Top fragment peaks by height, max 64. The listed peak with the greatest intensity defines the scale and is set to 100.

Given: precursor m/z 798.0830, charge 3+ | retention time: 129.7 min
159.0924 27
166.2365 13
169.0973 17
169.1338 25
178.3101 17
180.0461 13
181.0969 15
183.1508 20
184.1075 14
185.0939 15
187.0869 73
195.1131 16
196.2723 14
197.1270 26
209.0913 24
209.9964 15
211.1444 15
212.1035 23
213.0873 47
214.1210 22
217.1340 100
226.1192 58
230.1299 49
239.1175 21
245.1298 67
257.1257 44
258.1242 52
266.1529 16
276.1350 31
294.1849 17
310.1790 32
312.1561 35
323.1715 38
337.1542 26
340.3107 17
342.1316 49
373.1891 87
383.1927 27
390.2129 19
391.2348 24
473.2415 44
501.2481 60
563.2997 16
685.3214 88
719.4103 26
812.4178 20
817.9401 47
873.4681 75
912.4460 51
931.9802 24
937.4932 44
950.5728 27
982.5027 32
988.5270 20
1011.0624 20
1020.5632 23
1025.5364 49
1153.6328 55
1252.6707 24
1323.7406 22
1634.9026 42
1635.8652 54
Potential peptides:
  AWPFQQPVDAVKLNLPDYYK | 0.99
Monoisotopic mass: 2391.2263 Da | Precursor mass error: +0.4 ppm | Intensity explained: 42% | Backbone bonds with an ion: 9 of 19 | Source protein: Bromodomain-containing protein 4 (BRD4, O60885) | Organism: Homo sapiens | Order taken from the database: A1-W2, P3-Q6, P7-D9, A10-V11, N14-L15, P16-D17, Y19-K20
Peak annotations: imm(W) = 159.0924; a2 = 230.1299; b2 = 258.1242; y2 = 310.1790; internal PVD = 312.1561; internal PFQ = 373.1891; internal PVDA = 383.1927; y3 = 473.2415; internal PFQQ = 501.2481; y5 = 685.3214; y14²⁺ = 817.9401; y15-NH3²⁺ = 873.4681; y7 = 912.4460; y16-NH3²⁺ = 937.4932; y8 = 1025.5364; y9 = 1153.6328; y11 = 1323.7406; y14 = 1634.9026

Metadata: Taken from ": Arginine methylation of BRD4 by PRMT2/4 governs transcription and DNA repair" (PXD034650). The biological material was derived from Homo sapiens. Recorded for this sample: strain: HEK293T; material: Myc-BRD4 immunoprecipitate gel band; genotype: overexpression of Myc-BRD4. The protease here was trypsin. The spectra come from Orbitrap Fusion Lumos, and fragmentation was by HCD.